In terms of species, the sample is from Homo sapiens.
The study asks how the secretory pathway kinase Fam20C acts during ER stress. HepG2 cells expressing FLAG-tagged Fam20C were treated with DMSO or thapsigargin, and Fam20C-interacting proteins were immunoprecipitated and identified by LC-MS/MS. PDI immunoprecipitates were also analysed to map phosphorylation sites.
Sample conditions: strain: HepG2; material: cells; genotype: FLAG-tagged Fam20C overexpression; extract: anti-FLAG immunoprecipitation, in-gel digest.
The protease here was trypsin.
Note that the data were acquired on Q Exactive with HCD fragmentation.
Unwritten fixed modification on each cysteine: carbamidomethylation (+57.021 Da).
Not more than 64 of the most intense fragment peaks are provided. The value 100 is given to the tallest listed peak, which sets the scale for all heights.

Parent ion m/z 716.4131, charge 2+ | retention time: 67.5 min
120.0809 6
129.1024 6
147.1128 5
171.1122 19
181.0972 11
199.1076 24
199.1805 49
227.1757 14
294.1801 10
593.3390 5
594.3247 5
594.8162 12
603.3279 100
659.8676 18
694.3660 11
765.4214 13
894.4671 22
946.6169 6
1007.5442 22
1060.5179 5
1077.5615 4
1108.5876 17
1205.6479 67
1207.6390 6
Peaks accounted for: 129.10 y1-H2O, 147.11 y1, 171.11 int. AV, 181.10 int. PT-H2O, 199.11 int. PT, 199.18 a2, 227.18 b2, 594.32 y12-H2O^2, 594.82 y12-NH3^2, 603.33 y12^2, 659.87 y13^2, 894.47 y9, 1007.54 y10, 1108.59 y11, 1205.65 y12
Interpretation: ILPTLEAVAALGNK and a sodium ion in place of a proton (+21.982 Da), position not fixed by the fragments
Estimated confidence: low
Measured neutral mass: 1430.812 Da